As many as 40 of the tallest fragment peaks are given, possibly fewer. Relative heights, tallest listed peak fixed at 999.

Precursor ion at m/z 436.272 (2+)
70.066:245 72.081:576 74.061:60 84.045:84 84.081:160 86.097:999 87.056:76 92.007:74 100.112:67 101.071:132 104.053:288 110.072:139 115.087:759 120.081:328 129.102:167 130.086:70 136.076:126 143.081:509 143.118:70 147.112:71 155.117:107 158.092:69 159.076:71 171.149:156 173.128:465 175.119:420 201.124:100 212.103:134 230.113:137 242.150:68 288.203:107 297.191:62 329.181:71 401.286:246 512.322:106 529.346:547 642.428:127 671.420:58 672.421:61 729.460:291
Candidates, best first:
1) AASIQILR 99%
Modifications: none
Bonds covered: 6 of 7
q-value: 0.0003
Protein's organism: Phaeocystis antarctica
Observed mass: 870.529 Da
Fragment assignments:
* 86.097 = L/I immonium
* 115.087 = a2
* 529.346 = y4
* 143.081 = b2
* 173.128 = SI-CO internal
* 175.119 = y1
* 729.460 = y6
* 401.286 = y3
* 230.113 = b3
* 212.103 = b3-H2O
* 101.071 = Q immonium
* 642.428 = y5
* 288.203 = y2
* 512.322 = y4-NH3
* 201.124 = SI internal
* 84.045 = Q-NH3 immonium
* 329.181 = SIQ internal
* 159.076 = AS internal
* 158.092 = y1-NH3
* 242.150 = IQ internal

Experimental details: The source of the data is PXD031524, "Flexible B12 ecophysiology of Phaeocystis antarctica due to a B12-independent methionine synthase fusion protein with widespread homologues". Organism: Phaeocystis antarctica. The study examines how the Antarctic haptophyte Phaeocystis antarctica responds to a matrix of iron and vitamin B12 conditions, testing whether it requires B12. Cultures were analysed by label-free shotgun proteomics with proteogenomics, which detected a B12-independent methionine synthase fusion protein (MetE-fusion). Protease for the digest: trypsin. Measurements were performed with Q Exactive as the instrument.